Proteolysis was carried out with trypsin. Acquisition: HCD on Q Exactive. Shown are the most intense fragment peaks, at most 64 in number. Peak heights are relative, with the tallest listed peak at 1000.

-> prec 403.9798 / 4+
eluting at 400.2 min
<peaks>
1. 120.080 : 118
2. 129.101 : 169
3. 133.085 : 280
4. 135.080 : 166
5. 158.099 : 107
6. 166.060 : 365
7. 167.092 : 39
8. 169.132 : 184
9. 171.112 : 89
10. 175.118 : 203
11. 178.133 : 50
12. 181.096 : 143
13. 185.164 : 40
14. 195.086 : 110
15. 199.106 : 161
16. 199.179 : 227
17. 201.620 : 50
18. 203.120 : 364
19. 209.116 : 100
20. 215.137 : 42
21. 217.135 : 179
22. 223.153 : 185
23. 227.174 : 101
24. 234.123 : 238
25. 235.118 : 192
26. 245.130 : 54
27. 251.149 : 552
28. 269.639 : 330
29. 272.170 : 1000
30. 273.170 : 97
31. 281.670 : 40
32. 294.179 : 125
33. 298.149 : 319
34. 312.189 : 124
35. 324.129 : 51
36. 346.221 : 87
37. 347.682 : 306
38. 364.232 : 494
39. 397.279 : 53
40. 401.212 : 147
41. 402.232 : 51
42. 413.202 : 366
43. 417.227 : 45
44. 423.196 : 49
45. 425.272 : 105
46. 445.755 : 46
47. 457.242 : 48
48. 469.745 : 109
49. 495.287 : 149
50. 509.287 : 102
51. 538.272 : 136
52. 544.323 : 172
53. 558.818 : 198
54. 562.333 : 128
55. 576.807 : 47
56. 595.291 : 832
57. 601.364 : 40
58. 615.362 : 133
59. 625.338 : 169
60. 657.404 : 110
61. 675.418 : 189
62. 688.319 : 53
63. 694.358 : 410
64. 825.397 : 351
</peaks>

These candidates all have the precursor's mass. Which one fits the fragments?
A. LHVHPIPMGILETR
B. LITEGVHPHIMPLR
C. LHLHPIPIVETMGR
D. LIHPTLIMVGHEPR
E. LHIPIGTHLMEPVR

D, that is, LIHPTLIMVGHEPR. The b and y ions that match come to 2 for A, 2 for B, 5 for C, 21 for D and 6 for E.

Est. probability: 0.99
Fragment matches: 167.092 is int. GH-CO | 175.118 is y1 | 195.086 is int. GH | 199.106 is y5 3+ | 199.179 is a2 | 215.137 is int. TL | 217.135 is int. IM-CO | 223.153 is int. IH-CO | 227.174 is b2 | 235.118 is int. HP | 245.130 is int. IM | 251.149 is int. IH | 269.639 is y4 2+ | 272.170 is y2 | 281.670 is b5 2+ | 294.179 is int. PTL-H2O | 298.149 is y5 2+ | 312.189 is int. PTL | 324.129 is int. GHE | 346.221 is b3-H2O | 347.682 is y6 2+ | 364.232 is b3 | 401.212 is y3 | 413.202 is y7 2+ | 417.227 is y11 3+ | 423.196 is int. VGHE | 425.272 is int. PTLI | 469.745 is y8 2+ | 538.272 is y4 | 544.323 is b5-H2O | 562.333 is b5 | 576.807 is y10 2+ | 595.291 is y5 | 625.338 is y11 2+ | 657.404 is b6-H2O | 675.418 is b6 | 694.358 is y6 | 825.397 is y7